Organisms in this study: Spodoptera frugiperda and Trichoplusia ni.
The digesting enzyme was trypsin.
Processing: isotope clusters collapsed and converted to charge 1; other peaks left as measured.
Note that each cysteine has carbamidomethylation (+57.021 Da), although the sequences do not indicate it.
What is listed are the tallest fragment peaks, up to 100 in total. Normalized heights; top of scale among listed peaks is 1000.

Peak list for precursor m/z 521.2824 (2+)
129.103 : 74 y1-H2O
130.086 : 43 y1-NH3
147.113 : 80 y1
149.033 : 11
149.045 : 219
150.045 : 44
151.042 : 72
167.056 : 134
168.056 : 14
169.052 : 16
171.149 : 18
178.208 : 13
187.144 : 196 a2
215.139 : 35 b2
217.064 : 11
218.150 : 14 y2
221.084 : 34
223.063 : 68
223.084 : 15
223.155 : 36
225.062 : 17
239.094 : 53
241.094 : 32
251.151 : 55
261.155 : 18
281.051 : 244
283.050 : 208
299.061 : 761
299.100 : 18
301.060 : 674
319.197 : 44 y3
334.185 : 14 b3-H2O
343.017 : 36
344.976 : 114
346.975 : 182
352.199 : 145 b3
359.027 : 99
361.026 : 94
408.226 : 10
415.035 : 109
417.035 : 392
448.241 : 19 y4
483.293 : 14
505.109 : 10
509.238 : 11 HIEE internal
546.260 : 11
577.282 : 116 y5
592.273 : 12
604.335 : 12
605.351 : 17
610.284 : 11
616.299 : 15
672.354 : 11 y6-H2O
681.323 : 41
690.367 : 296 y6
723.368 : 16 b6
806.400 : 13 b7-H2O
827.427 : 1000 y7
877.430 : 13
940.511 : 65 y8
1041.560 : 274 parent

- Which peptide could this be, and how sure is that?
  TLHIEETAK
Certainty: confident, 99%

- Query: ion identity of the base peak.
  The ion at m/z 827.427 is y7, corresponding to the last 7 residues (HIEETAK), charge 1+.